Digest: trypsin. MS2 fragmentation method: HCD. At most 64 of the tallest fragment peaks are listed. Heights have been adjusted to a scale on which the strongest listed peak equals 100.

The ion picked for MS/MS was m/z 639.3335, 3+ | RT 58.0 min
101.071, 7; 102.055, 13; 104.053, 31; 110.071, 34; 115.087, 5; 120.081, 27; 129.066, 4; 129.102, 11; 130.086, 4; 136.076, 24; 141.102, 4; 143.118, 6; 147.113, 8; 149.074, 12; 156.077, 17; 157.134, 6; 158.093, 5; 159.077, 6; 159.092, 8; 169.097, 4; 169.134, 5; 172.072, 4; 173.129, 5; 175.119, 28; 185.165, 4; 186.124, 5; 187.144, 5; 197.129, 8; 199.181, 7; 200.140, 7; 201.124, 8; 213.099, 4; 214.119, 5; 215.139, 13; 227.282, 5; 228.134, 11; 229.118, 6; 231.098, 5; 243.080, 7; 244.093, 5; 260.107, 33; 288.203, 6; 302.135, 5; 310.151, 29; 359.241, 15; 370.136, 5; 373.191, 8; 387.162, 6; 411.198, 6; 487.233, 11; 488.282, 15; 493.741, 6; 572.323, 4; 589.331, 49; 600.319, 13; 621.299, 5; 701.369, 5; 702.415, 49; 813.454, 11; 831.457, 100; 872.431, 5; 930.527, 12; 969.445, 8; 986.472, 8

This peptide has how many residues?
17 residues.

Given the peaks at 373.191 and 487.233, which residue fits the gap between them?
The step is 114.042; asparagine (N) has residue mass 114.043 and matches it.

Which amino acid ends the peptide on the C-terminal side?
R, that is, arginine.

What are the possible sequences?
MQLNITGNNVEITEALR (99%)

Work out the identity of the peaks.
imm. Q (101.071); imm. E (102.055); imm. M (104.053); y1-NH3 (158.093); int. TG (159.077); int. GN (172.072); y1 (175.119); int. NV-CO (186.124); int. IT-CO (187.144); int. IT-H2O (197.129); int. LN-CO (200.140); int. VE-CO (201.124); int. NV (214.119); int. IT (215.139); int. LN (228.134); int. VE (229.118); int. TE (231.098); b2-NH3 (243.080); b2 (260.107); y2 (288.203); int. TEA (302.135); y3 (359.241); b3 (373.191); int. TGNN (387.162); b4 (487.233); y4 (488.282); a5 (572.323); y5 (589.331); b5 (600.319); b6 (701.369); y6 (702.415); y7-H2O (813.454); y7 (831.457); b8 (872.431); y8 (930.527); b9-NH3 (969.445); b9 (986.472)

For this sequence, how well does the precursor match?
From the calculated m/z, 639.3350, an error of -2.4 ppm follows.

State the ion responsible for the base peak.
The ion observed at m/z 831.457 is y7. It represents the last 7 residues (EITEALR), charge 1+.

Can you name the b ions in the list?
b2, b3, b4, b5, b6, b8 and b9.